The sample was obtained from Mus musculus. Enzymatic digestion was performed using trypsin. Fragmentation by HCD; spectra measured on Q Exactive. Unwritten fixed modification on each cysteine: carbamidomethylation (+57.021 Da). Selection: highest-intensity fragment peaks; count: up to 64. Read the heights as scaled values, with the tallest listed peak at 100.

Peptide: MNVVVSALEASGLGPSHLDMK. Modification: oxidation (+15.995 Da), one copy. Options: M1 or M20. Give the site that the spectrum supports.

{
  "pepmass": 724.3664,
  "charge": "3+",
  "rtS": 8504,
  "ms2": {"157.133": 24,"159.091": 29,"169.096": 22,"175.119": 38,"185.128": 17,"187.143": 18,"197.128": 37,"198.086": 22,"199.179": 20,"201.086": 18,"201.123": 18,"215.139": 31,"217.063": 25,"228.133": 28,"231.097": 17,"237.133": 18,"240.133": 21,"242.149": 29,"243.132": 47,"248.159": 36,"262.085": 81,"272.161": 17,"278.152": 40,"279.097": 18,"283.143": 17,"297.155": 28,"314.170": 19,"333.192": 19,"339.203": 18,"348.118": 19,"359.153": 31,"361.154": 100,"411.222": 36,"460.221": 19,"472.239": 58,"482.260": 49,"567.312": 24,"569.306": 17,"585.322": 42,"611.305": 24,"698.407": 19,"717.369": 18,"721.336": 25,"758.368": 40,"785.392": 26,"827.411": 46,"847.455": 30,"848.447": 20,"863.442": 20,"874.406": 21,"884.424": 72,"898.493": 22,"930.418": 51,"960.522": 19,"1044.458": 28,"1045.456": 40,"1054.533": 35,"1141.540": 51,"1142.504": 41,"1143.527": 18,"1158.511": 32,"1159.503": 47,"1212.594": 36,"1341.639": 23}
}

Evidence: b2 at 262.085, b3 at 361.154 and y8 at 884.424. Fits M1. Does not fit M20. Modification site M1, peptide M(ox)NVVVSALEASGLGPSHLDMK.

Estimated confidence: high
Assigned peaks: 198.086 b2-CH4SO | 228.133 int. GLG | 262.085 b2 | 272.161 int. SAL | 278.152 y2 | 297.155 b3-CH4SO | 314.170 int. ALE | 361.154 b3 | 460.221 b4 | 717.369 b7 | 827.411 y7 | 884.424 y8 | 1054.533 y10 | 1212.594 y12 | 1341.639 y13
Probably co-isolated: ITEQLIEAINNGDFEAYTK [z=3] - 215.139 b2 | 248.159 y2 | 411.222 y3 | 472.239 b4 | 482.260 y4 | 585.322 b5 | 611.305 y5 | 698.407 b6 | 758.368 y6 | 930.418 y8 | 1044.458 y9